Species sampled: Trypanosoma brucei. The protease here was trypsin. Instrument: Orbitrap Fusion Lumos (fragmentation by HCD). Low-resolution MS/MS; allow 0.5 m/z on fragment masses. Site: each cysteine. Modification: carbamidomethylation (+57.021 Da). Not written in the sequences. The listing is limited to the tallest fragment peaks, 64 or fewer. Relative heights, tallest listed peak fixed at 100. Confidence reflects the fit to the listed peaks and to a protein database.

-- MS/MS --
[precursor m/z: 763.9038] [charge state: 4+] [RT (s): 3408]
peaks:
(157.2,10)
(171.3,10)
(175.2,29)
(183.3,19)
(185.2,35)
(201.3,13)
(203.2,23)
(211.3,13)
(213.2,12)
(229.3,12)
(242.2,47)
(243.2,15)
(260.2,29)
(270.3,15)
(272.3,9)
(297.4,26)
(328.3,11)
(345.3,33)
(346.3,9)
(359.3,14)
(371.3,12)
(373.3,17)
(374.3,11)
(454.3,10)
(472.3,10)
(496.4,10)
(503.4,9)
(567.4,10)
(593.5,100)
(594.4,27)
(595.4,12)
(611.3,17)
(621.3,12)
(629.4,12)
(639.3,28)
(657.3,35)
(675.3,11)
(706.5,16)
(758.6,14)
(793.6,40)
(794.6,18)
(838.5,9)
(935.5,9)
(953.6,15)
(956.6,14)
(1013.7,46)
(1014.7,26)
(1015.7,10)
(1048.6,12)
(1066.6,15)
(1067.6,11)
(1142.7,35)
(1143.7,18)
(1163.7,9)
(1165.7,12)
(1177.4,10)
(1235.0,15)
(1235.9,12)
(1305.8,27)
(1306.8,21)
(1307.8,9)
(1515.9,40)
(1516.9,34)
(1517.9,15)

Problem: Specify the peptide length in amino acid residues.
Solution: Peptide length = 29 residues.

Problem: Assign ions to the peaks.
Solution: y1-H2O 157.2, y1 175.2, b2-H2O 185.2, b2 203.2, b3-H2O 242.2, b3 260.2, y2-H2O 270.3, y5++ 297.4, a4 345.3, y3 359.3, b4 373.3, b5-H2O 454.3, b5 472.3, y4 496.4, b6-H2O 567.4, y5 593.5, y5 isotope 594.4, y6 706.5, y13++ 758.6, y7 793.6, y7 isotope 794.6, y8 956.6, y9 1013.7, y9 isotope 1014.7, y10 1142.7, y10 isotope 1143.7, y22++ 1177.4, y23++ 1235.0, y11 1305.8, y11 isotope 1306.8, y13 1515.9, y13 isotope 1516.9

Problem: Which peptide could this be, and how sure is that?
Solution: TTGIVLDAGDGVTHTVPIYEGYSLPHAIR
Match confidence: 99%
Also possible: none

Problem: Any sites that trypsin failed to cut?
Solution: None.

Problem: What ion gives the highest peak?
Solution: The peak at m/z 593.5 is y5: the last 5 residues (PHAIR), charge 1+.

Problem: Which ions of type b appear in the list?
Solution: b2, b3, b4 and b5.